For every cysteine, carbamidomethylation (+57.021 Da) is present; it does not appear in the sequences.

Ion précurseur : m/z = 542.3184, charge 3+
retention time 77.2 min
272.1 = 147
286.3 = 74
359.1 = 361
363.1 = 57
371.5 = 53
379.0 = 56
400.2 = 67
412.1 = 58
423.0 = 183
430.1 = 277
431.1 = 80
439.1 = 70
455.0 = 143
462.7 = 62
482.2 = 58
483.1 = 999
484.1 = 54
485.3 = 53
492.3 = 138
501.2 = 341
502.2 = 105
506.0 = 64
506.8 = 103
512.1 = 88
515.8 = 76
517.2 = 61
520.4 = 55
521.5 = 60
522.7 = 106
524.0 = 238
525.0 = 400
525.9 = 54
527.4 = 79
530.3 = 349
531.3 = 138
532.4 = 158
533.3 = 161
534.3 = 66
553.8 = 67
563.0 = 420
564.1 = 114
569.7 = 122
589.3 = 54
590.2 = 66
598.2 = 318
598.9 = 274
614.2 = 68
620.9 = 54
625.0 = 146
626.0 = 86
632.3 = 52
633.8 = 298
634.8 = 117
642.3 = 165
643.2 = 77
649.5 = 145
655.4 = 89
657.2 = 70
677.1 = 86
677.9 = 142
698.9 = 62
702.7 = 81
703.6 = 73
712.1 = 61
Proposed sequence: TTLLNVLAGQLAASPR
Chance of being right: 99%
PTMs: none
Molecular formula: C71H125N21O22
Calculated monoisotopic mass: 1623.9308 Da
Error: +1.6 ppm
Intensity explained: 37%
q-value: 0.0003
Observed mass: 1623.933 Da
Peak annotations:
272.1 = 147 = y2
286.3 = 74 = ?
359.1 = 361 = y3
363.1 = 57 = ?
371.5 = 53 = ?
379.0 = 56 = ?
400.2 = 67 = y8 2+
412.1 = 58 = ?
423.0 = 183 = ?
430.1 = 277 = y4
431.1 = 80 = y4 13C
439.1 = 70 = ?
455.0 = 143 = ?
462.7 = 62 = ?
482.2 = 58 = ?
483.1 = 999 = ?
484.1 = 54 = ?
485.3 = 53 = ?
492.3 = 138 = y10 2+
501.2 = 341 = y5
502.2 = 105 = y5 13C
506.0 = 64 = ?
506.8 = 103 = ?
512.1 = 88 = ?
515.8 = 76 = ?
517.2 = 61 = ?
520.4 = 55 = ?
521.5 = 60 = ?
522.7 = 106 = ?
524.0 = 238 = ?
525.0 = 400 = ?
525.9 = 54 = ?
527.4 = 79 = ?
530.3 = 349 = ?
531.3 = 138 = ?
532.4 = 158 = ?
533.3 = 161 = ?
534.3 = 66 = ?
553.8 = 67 = ?
563.0 = 420 = b11 2+
564.1 = 114 = ?
569.7 = 122 = ?
589.3 = 54 = ?
590.2 = 66 = ?
598.2 = 318 = b12 2+
598.9 = 274 = y12 2+
614.2 = 68 = y6
620.9 = 54 = ?
625.0 = 146 = b13-H2O 2+
626.0 = 86 = ?
632.3 = 52 = ?
633.8 = 298 = b13 2+
634.8 = 117 = ?
642.3 = 165 = b6
643.2 = 77 = b6 13C
649.5 = 145 = ?
655.4 = 89 = y13 2+
657.2 = 70 = ?
677.1 = 86 = ?
677.9 = 142 = ?
698.9 = 62 = ?
702.7 = 81 = ?
703.6 = 73 = ?
712.1 = 61 = ?

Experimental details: Cleaved with trypsin. Fragmentation: CID. Fragment masses are of low resolution, good to about 0.5 m/z.